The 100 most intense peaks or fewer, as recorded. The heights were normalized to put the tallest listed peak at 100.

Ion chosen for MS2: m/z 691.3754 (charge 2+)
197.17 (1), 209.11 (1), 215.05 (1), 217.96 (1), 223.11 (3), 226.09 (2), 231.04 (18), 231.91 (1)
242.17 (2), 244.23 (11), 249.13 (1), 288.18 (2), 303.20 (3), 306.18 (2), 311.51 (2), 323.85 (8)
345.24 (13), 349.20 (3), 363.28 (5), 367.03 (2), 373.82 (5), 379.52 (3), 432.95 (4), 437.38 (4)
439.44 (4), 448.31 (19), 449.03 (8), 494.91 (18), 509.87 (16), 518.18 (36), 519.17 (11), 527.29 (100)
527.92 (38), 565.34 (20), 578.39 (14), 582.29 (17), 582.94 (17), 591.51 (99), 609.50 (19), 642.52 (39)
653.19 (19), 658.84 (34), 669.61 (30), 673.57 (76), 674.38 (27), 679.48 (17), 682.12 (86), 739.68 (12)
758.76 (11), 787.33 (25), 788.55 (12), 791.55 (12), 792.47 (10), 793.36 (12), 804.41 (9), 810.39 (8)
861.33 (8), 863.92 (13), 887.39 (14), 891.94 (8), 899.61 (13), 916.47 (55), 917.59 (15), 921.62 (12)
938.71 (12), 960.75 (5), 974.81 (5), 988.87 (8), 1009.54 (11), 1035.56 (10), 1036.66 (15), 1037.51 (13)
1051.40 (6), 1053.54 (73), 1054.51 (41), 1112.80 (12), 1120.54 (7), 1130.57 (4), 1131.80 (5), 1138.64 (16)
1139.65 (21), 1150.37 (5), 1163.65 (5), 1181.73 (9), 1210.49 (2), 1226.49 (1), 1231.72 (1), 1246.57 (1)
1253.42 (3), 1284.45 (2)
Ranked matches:
1. SIKHENTVQTPK (confident, 99%)
Molecular formula: C59H100N18O20 | Theoretical neutral mass: 1380.7361 Da | Intensity explained: 51% | Bonds covered: 8 of 11 | Protein: Proliferation marker protein Ki-67 (Mki67, E9PVX6) | Residues: 774-785 | Neutral mass: 1380.736 Da
Annotated peaks:
mz,ion
226.09,y2-H2O
244.23,y2
345.24,y3
448.31,b4-H2O
527.29,y9++
578.39,b5-NH3
591.51,y10++
673.57,y6
674.38,y6 13C
682.12,p-H2O++
787.33,y7
793.36,b7-NH3
810.39,b7
916.47,y8
917.59,y8 13C
1035.56,y9-H2O
1053.54,y9
1054.51,y9 13C
1120.54,b10-H2O
1138.64,b10
1163.65,y10-H2O
1181.73,y10

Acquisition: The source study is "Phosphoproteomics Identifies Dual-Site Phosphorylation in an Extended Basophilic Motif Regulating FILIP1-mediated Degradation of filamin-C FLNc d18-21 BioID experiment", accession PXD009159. The specimen is from Mus musculus. Protease: trypsin. The experiment used LTQ Orbitrap Elite as its mass spectrometer. Expect fragment mass errors of up to 0.5 m/z.